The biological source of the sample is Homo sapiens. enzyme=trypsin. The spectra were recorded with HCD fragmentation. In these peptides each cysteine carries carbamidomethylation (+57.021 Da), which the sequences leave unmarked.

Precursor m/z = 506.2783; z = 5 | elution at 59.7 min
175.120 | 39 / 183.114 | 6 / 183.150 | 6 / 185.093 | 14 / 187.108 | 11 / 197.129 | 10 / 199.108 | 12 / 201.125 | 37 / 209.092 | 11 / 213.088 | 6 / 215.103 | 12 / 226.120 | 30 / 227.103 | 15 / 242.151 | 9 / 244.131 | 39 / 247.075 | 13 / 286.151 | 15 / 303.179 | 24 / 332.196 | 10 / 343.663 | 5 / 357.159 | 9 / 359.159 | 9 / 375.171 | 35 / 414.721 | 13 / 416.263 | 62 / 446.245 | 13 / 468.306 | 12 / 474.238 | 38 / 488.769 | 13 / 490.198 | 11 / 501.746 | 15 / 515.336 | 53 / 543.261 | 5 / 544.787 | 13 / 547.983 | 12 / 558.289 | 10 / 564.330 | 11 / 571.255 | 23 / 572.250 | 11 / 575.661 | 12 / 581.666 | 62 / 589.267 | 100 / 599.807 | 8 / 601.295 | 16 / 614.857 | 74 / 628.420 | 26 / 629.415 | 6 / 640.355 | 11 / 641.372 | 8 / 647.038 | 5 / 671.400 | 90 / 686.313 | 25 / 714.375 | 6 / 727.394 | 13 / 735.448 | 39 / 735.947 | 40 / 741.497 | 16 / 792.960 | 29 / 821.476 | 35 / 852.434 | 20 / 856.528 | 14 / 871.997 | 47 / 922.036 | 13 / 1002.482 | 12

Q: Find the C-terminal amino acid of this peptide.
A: That is arginine (R).

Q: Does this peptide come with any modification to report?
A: The answer is no.

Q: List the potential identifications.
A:
1) KDMVDPVTGDKLTDRDIIVLQR | 0.99

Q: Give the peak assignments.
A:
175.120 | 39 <y1> / 183.114 | 6 <VT-H2O internal> / 183.150 | 6 <none> / 185.093 | 14 <DP-CO internal> / 187.108 | 11 <VD-CO internal> / 197.129 | 10 <PV internal> / 199.108 | 12 <none> / 201.125 | 37 <VT internal> / 209.092 | 11 <none> / 213.088 | 6 <DP internal> / 215.103 | 12 <VD internal> / 226.120 | 30 <b2-H2O> / 227.103 | 15 <b2-NH3> / 242.151 | 9 <LQ internal> / 244.131 | 39 <b2> / 247.075 | 13 <DM internal> / 286.151 | 15 <y2-NH3> / 303.179 | 24 <y2> / 332.196 | 10 <none> / 343.663 | 5 <b6(2+)> / 357.159 | 9 <b3-H2O> / 359.159 | 9 <none> / 375.171 | 35 <b3> / 414.721 | 13 <none> / 416.263 | 62 <y3> / 446.245 | 13 <a4> / 468.306 | 12 <none> / 474.238 | 38 <b4> / 488.769 | 13 <none> / 490.198 | 11 <none> / 501.746 | 15 <none> / 515.336 | 53 <y4> / 543.261 | 5 <none> / 544.787 | 13 <none> / 547.983 | 12 <y14(3+)> / 558.289 | 10 <none> / 564.330 | 11 <y9(2+)> / 571.255 | 23 <b5-H2O> / 572.250 | 11 <none> / 575.661 | 12 <none> / 581.666 | 62 <y15(3+)> / 589.267 | 100 <b5> / 599.807 | 8 <none> / 601.295 | 16 <none> / 614.857 | 74 <y10(2+)> / 628.420 | 26 <y5> / 629.415 | 6 <none> / 640.355 | 11 <none> / 641.372 | 8 <none> / 647.038 | 5 <y17(3+)> / 671.400 | 90 <y11(2+)> / 686.313 | 25 <b6> / 714.375 | 6 <none> / 727.394 | 13 <none> / 735.448 | 39 <y12(2+)> / 735.947 | 40 <y12(2+) 13C> / 741.497 | 16 <y6> / 792.960 | 29 <y13(2+)> / 821.476 | 35 <y14(2+)> / 852.434 | 20 <none> / 856.528 | 14 <y7> / 871.997 | 47 <y15(2+)> / 922.036 | 13 <none> / 1002.482 | 12 <none>

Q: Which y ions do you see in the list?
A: y1, y2, y3, y4, y5, y6, y7, y9, y10, y11, y12, y13, y14, y15 and y17.